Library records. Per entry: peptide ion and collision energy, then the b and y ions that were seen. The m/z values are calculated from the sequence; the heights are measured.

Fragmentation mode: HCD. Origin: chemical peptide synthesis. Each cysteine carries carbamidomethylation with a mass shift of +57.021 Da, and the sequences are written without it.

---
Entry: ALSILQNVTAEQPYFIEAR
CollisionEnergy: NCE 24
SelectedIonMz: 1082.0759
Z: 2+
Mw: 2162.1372
m_z: [175.119, 185.128, 246.156, 272.160, 375.199, 385.245, 488.283, 498.329, 626.387, 635.351, 740.430, 798.414, 833.415, 839.499, 889.957, 895.467, 940.546, 946.499, 990.015, 1011.583, 1023.526, 1140.626, 1152.568, 1223.605, 1268.684, 1324.653, 1423.722, 1528.801, 1537.765, 1665.823, 1675.869, 1778.907, 1788.953]
rel_int: [100, 50, 220, 150, 500, 330, 320, 200, 150, 210, 140, 40, 40, 410, 60, 999, 100, 10, 20, 70, 430, 100, 410, 360, 110, 929, 200, 10, 300, 180, 10, 70, 20]
assignment: ["y1", "b2", "y2", "b3", "y3", "b4", "y4", "b5", "b6", "y5", "b7", "y6", "y14 2+", "b8", "y15 2+", "y7", "b9", "y16 2+", "y17 2+", "b10", "y8", "b11", "y9", "y10", "b12", "y11", "y12", "b14", "y13", "y14", "b15", "y15", "b16"]

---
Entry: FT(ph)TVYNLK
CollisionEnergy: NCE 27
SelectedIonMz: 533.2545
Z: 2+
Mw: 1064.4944
m_z: [147.113, 260.197, 329.090, 369.213, 374.240, 430.137, 529.206, 537.303, 636.372, 737.419, 918.433]
rel_int: [140, 90, 210, 40, 160, 20, 20, 649, 519, 999, 120]
assignment: ["y1", "y2", "b2", "y6 2+", "y3", "b3", "b4", "y4", "y5", "y6", "y7"]

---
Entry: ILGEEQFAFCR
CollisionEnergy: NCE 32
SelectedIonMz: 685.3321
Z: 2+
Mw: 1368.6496
m_z: [175.119, 227.175, 284.197, 335.150, 413.239, 482.218, 553.255, 628.790, 700.324, 828.382, 957.425, 1086.467, 1143.489, 1256.573]
rel_int: [40, 140, 60, 70, 20, 120, 210, 30, 260, 210, 260, 80, 999, 130]
assignment: ["y1", "b2", "b3", "y2", "b4", "y3", "y4", "y10 2+", "y5", "y6", "y7", "y8", "y9", "y10"]

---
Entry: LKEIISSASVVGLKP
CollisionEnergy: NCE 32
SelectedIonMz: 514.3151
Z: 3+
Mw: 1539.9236
m_z: [116.071, 242.186, 244.166, 257.173, 299.202, 306.708, 342.718, 357.250, 371.229, 386.234, 414.271, 421.753, 465.269, 484.313, 513.340, 514.803, 597.397, 612.408, 684.429, 699.440, 770.477, 771.461, 842.498, 857.509, 929.530, 944.541, 1028.599, 1127.667, 1184.688, 1297.773]
rel_int: [819, 410, 490, 160, 250, 30, 30, 60, 160, 10, 889, 20, 60, 260, 999, 120, 220, 180, 100, 350, 100, 150, 140, 60, 250, 60, 120, 30, 90, 50]
assignment: ["y1", "b2", "y2", "y5 2+", "b5 2+", "y6 2+", "b6 2+", "y3", "b3", "b7 2+", "y4", "b8 2+", "b9 2+", "b4", "y5", "b10 2+", "b5", "y6", "b6", "y7", "y8", "b7", "b8", "y9", "b9", "y10", "b10", "b11", "b12", "b13"]

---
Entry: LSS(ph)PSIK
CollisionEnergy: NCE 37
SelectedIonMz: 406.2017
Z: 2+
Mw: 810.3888
m_z: [147.113, 201.123, 260.197, 347.229, 698.312]
rel_int: [999, 110, 539, 689, 20]
assignment: ["y1", "b2", "y2", "y3", "y6"]

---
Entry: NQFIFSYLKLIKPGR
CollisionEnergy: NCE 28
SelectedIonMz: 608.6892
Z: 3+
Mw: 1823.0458
m_z: [175.119, 243.109, 329.193, 342.232, 390.177, 457.288, 462.821, 503.261, 544.353, 570.372, 571.306, 587.869, 661.403, 683.456, 717.945, 791.479, 811.551, 825.474, 855.509, 924.635, 1174.731, 1321.799]
rel_int: [30, 320, 80, 20, 140, 70, 20, 20, 20, 40, 10, 110, 490, 60, 519, 999, 20, 10, 20, 20, 10, 10]
assignment: ["y1", "b2", "y3", "y6 2+", "b3", "y4", "y8 2+", "b4", "y9 2+", "y5", "b9 2+", "y10 2+", "y11 2+", "y6", "y12 2+", "y13 2+", "y7", "b14 2+", "y14 2+", "y8", "y10", "y11"]

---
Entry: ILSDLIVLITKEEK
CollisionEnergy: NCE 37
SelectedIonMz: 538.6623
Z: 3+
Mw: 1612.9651
m_z: [147.113, 227.175, 276.155, 314.207, 405.198, 429.234, 480.292, 533.293, 536.834, 542.318, 634.341, 655.403, 694.406, 747.425, 860.509, 959.577, 1072.661]
rel_int: [288, 660, 152, 85, 203, 745, 68, 356, 68, 119, 610, 68, 51, 559, 830, 999, 271]
assignment: ["y1", "b2", "y2", "b3", "y3", "b4", "y8 2+", "y4", "y9 2+", "b5", "y5", "b6", "y12 2+", "y6", "y7", "y8", "y9"]

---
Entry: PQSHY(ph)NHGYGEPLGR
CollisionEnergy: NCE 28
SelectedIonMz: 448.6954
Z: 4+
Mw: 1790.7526
m_z: [175.119, 221.642, 225.608, 226.119, 232.140, 313.151, 315.452, 334.459, 345.224, 388.813, 407.821, 442.277, 450.835, 472.674, 501.185, 582.717, 611.227, 628.341, 675.749, 693.239, 724.275, 807.282, 944.341, 1001.363]
rel_int: [100, 559, 10, 130, 490, 10, 60, 70, 569, 50, 160, 999, 120, 120, 460, 170, 579, 80, 450, 10, 10, 40, 30, 10]
assignment: ["y1", "y4 2+", "b4 2+", "b2", "y2", "b3", "b7 3+", "b8 3+", "y3", "b9 3+", "b10 3+", "y4", "b11 3+", "b7 2+", "b8 2+", "b9 2+", "b10 2+", "y6", "b11 2+", "b5", "b12 2+", "b6", "b7", "b8"]

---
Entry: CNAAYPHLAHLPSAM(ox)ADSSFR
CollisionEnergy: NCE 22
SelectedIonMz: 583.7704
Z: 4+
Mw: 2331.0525
m_z: [275.081, 346.118, 407.669, 415.179, 450.698, 496.251, 501.910, 542.740, 550.922, 568.259, 574.601, 584.954, 611.278, 612.943, 624.801, 639.309, 662.988, 682.315, 686.667, 724.681, 752.362, 759.872, 825.879, 829.351]
rel_int: [200, 133, 133, 266, 133, 400, 200, 599, 932, 466, 266, 333, 466, 333, 333, 266, 400, 533, 999, 200, 266, 200, 133, 200]
assignment: ["b2", "b3", "b7 2+", "y7 2+", "y8 2+", "y4", "b14 3+", "y10 2+", "b15 3+", "b10 2+", "b16 3+", "y16 3+", "y5", "b17 3+", "b11 2+", "y17 3+", "y18 3+", "y6", "y19 3+", "y20 3+", "b14 2+", "y14 2+", "b15 2+", "y7"]